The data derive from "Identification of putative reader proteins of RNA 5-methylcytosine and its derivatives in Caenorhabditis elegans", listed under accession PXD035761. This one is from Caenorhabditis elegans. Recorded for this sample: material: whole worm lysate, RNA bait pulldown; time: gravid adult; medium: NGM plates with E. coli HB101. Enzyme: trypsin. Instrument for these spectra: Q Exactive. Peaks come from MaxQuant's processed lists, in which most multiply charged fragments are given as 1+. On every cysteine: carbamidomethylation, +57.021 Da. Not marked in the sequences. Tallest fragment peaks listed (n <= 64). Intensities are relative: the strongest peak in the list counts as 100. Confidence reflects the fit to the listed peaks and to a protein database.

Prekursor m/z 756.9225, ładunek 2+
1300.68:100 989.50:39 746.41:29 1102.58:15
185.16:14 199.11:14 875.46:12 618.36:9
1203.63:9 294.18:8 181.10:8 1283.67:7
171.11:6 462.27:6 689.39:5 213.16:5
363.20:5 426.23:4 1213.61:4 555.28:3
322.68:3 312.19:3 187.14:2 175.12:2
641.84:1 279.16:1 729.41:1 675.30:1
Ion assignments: 175.12: y1 | 363.20: y3 | 462.27: y4 | 618.36: y6 | 689.39: y7 | 746.41: y8 | 875.46: y9 | 989.50: y10 | 1102.58: y11 | 1203.63: y12 | 1300.68: y13 | 213.16: b2 | 1283.67: y13-17 | 641.84: y13-18(2+) | 185.16: a2 | 171.11: internal-PT-28 | 181.10: internal-PT-18 | 199.11: internal-PT | 294.18: internal-PTI-18 | 312.19: internal-PTI | 426.23: internal-PTIN | 555.28: internal-PTINE
Top candidate: IVPTINEGAGVVTSR [99%]
PTMs: none
Calculated monoisotopic mass: 1511.8308 Da
Error: -0.2 ppm
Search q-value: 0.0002
Measured neutral mass: 1511.830 Da